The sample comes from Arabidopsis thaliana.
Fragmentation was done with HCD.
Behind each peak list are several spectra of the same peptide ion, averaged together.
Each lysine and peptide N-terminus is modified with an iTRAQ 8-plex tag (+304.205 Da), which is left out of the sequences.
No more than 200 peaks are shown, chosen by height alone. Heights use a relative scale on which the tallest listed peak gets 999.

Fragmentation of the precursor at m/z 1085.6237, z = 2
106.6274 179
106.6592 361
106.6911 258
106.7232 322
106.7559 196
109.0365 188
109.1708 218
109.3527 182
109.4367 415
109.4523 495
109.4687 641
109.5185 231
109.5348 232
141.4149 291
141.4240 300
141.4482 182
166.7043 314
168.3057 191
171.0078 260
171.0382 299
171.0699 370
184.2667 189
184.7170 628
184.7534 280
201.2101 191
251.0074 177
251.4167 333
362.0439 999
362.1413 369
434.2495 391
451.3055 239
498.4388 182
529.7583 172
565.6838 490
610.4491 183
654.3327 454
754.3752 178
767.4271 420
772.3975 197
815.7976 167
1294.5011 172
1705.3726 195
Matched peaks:
b1	434.2495
y1	451.3055
b3	654.3327
b4	767.4271
Sequence: EYGLIDGVIMNPLK
Confidence: high, 90%
Modified residues: only the fixed ones
Molecular formula: C85[13C]14H164N22[15N]2O27S
Theoretical neutral mass: 2169.2329 Da
Explained intensity: 12%
Backbone bonds with an ion: 4 of 13
From protein: ATP-dependent Clp protease proteolytic subunit 5, chloroplastic (CLPP5, Q9S834)
Residues: 277-290